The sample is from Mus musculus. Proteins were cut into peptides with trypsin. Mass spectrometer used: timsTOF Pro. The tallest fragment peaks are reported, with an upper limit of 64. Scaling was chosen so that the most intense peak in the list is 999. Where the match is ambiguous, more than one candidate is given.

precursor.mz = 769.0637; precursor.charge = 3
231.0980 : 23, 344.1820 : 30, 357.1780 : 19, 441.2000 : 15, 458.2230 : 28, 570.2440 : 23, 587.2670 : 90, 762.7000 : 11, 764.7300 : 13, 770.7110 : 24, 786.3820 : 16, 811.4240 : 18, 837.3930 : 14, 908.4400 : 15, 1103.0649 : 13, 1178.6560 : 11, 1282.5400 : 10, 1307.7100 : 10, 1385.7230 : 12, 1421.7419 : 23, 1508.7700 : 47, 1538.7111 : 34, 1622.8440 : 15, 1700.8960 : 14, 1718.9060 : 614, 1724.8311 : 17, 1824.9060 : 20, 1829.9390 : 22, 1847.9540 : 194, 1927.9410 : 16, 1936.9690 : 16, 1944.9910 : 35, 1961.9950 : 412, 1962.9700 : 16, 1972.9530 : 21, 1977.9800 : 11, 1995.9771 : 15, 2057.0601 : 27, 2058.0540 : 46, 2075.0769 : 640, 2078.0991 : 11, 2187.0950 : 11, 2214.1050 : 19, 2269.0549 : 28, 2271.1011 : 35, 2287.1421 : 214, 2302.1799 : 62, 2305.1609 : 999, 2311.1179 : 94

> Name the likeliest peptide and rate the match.
1) TELNEPLSNEDRNLLSVAYK | 0.99

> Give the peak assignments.
1178.6560 -> y10 | 1421.7419 -> y12 | 1508.7700 -> y13 | 811.4240 -> y14^2 | 1718.9060 -> y15 | 1847.9540 -> y16 | 1961.9950 -> y17 | 2075.0769 -> y18 | 231.0980 -> b2 | 344.1820 -> b3 | 458.2230 -> b4 | 587.2670 -> b5 | 1700.8960 -> y15-H2O | 1829.9390 -> y16-H2O | 2057.0601 -> y18-H2O | 2058.0540 -> y18-NH3 | 2187.0950 -> y19-NH3 | 441.2000 -> b4-NH3 | 570.2440 -> b5-NH3 | 1977.9800 -> b18-H2O | 2305.1609 -> precursor | 357.1780 -> internal ELN

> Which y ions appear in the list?
y10, y12, y13, y14, y15, y16, y17 and y18.

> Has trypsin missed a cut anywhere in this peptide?
Yes: after R12 (1 in all).